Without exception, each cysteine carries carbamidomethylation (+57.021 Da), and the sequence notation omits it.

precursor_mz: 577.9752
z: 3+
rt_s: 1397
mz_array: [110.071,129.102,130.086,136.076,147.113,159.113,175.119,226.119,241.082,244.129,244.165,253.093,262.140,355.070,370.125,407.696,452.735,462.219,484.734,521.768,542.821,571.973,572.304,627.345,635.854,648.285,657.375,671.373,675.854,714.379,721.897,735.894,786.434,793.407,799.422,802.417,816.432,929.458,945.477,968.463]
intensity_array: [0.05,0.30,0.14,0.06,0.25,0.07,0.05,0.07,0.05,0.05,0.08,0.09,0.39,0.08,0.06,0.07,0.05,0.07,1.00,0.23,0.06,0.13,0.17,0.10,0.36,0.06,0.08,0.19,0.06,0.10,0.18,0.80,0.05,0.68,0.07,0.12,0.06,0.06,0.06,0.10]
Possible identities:
- GPARPRPAPAIGEAEDK - confident, 99%
Formula: C74H122N24O24; Calculated mass: 1730.9064 Da; Mass error: -1.5 ppm; Bond coverage: 8 of 16; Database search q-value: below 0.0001; Residues the ladder does not order: G1-A3, P5-A8, P9-I11, G12-E13
Peaks accounted for:
| m/z | ion |
|---|---|
| 129.102 | y1-H2O |
| 130.086 | y1-NH3 |
| 147.113 | y1 |
| 226.119 | b3 |
| 244.129 | y2-H2O |
| 262.140 | y2 |
| 407.696 | y8-H2O++ |
| 462.219 | y4 |
| 542.821 | b11++ |
| 571.973 | prec-H2O+++ |
| 572.304 | prec-NH3+++ |
| 627.345 | b13-NH3++ |
| 635.854 | b13++ |
| 648.285 | y6 |
| 671.373 | b14++ |
| 675.854 | y13++ |
| 735.894 | b15++ |
| 786.434 | b8-NH3 |
| 793.407 | b16++ |
| 929.458 | y9 |

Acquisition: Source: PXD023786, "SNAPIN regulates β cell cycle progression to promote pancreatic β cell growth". This sample is of Mus musculus origin. Sample conditions: strain: Min6; material: pancreatic beta cell line cells; treatment: anti-Flag pull-down; extract: Flag immunoprecipitation eluate. Proteolysis: trypsin. Acquisition: HCD on Orbitrap Fusion Lumos.